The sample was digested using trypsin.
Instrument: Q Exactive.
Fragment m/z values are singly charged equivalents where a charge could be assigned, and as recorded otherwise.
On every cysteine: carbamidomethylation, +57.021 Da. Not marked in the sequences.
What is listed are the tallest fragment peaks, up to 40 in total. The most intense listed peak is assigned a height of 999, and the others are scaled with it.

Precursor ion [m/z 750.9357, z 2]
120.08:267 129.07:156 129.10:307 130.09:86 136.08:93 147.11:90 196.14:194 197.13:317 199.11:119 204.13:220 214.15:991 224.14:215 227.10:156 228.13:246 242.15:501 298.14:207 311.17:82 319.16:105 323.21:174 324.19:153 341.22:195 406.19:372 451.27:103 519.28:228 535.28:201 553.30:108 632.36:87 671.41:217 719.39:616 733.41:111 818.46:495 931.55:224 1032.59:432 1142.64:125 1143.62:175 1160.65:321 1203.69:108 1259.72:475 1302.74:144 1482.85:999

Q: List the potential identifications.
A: QIVQTLVSLLSDGK
Confidence in the match: 0.99

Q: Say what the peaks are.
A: 129.10 y_1-H2O | 130.09 y_1-NH3 | 147.11 y_1 | 204.13 y_2 | 214.15 a_2 | 224.14 b_2-H2O | 228.13 internal-VQ | 242.15 b_2 | 319.16 y_3 | 323.21 b_3-H2O | 324.19 b_3-NH3 | 341.22 b_3 | 406.19 y_4 | 451.27 b_4-H2O | 519.28 y_5 | 553.30 b_5-NH3 | 632.36 y_6 | 719.39 y_7 | 818.46 y_8 | 931.55 y_9 | 1032.59 y_10 | 1142.64 y_11-H2O | 1143.62 y_11-NH3 | 1160.65 y_11 | 1259.72 y_12

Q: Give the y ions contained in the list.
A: y1, y2, y3, y4, y5, y6, y7, y8, y9, y10, y11 and y12.